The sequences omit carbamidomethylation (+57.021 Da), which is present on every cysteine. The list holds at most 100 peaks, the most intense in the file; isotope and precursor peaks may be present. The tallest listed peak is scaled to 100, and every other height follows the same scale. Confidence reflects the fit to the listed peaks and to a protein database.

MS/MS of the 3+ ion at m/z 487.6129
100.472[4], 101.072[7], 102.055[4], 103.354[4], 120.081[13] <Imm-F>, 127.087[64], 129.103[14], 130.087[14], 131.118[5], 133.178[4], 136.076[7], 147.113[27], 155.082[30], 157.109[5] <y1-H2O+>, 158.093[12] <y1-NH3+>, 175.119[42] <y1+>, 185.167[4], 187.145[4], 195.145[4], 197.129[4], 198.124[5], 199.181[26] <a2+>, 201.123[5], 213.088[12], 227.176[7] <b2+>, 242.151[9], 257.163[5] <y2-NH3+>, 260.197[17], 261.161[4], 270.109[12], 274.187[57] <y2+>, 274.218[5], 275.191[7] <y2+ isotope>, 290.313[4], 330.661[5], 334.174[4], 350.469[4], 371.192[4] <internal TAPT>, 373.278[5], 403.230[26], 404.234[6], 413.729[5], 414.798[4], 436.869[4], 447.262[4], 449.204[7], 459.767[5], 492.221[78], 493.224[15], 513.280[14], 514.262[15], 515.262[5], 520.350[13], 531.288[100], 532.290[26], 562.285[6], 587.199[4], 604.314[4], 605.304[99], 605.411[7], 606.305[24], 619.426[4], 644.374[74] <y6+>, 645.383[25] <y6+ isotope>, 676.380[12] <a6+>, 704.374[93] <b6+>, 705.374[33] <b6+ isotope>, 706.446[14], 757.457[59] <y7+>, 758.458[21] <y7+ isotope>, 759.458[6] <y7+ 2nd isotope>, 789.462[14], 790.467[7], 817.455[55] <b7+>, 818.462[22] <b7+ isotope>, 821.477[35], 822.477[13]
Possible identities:
1) ILFIGCITAPTVR (70%)

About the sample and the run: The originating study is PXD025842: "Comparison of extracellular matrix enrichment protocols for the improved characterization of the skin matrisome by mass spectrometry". Species: Mus musculus. The sample: material: back skin; extract: enzymatic decellularization (phospholipase A2). The digesting enzyme was trypsin. MS used: Q Exactive HF.